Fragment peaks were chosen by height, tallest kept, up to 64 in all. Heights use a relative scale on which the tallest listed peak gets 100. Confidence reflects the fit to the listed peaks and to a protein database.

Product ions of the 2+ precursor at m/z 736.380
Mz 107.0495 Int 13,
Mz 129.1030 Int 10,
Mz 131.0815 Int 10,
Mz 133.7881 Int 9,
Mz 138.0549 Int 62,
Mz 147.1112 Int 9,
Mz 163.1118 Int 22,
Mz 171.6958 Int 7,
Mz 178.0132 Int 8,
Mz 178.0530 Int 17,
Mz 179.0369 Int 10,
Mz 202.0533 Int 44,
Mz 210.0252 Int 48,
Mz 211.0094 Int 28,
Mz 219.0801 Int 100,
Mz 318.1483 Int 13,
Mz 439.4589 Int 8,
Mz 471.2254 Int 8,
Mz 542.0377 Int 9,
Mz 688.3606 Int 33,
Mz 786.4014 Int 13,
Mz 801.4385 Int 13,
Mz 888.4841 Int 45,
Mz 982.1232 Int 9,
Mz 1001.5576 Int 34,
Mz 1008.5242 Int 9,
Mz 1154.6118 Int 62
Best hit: AM[Oxidation]VPATVAYYELK - 90%
PTMs: oxidation on M2 | Elemental formula: C68H106N14O20S | Monoisotopic mass: 1470.7429 Da | Bonds covered: 4 of 12 | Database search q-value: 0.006 | Precursor neutral mass: 1470.745 Da
Assignments:
- 129.1030: y(1)-18
- 147.1112: y(1)
- 219.0801: b(2)
- 318.1483: b(3)
- 786.4014: y(6)
- 1154.6118: y(10)

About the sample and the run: enzyme=trypsin. Precursors were fragmented using HCD; instrument: Q Exactive.